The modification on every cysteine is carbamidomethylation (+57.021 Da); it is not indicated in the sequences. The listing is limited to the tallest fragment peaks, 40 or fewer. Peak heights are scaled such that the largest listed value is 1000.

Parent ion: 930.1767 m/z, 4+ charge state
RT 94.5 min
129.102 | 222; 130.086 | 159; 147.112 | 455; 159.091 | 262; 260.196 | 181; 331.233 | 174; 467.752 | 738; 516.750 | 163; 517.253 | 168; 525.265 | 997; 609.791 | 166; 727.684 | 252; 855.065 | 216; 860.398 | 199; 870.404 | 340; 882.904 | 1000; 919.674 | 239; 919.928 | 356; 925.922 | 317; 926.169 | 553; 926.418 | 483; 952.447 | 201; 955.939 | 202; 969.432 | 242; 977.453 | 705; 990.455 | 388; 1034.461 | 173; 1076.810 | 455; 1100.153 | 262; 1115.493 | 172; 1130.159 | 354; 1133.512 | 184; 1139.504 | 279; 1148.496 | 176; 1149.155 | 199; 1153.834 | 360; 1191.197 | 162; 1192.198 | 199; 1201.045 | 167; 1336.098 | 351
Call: [+43.0058]-VRHRLNDDWAFGNDVDARPWDFQDEECALK (confidence 25%) or something unlisted (confidence 75%)
Neutral mass: 3716.678 Da
Fragment annotation: 129.102: y1-H2O, 130.086: y1-NH3, 147.112: y1, 159.091: immonium W, 260.196: y2, 331.233: y3, 467.752: b7 2+, 516.750: b8-NH3 2+, 517.253: b8-NH3 2+ M+1, 525.265: b8 2+, 609.791: b9-NH3 2+, 727.684: b18 3+, 860.398: b21 3+, 870.404: b14 2+, 882.904: y14 2+, 919.928: b15 2+, 925.922: precursor-NH3 4+, 926.169: precursor-NH3 4+ M+1, 926.418: precursor-NH3 4+ M+2, 977.453: b16 2+, 990.455: b24 3+, 1139.504: y9, 1191.197: b29 3+

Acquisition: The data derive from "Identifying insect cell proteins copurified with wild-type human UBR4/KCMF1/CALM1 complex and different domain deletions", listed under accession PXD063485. The sample comes from Trichoplusia ni. Conditions of this sample: strain: High Five cells; material: purified recombinant human UBR4/KCMF1/CALM1 complex with copurified insect proteins; extract: HisTrap affinity and size-exclusion purification. Proteins were subjected to digestion with trypsin. Spectra were acquired by HCD fragmentation; the instrument was Orbitrap Exploris 480.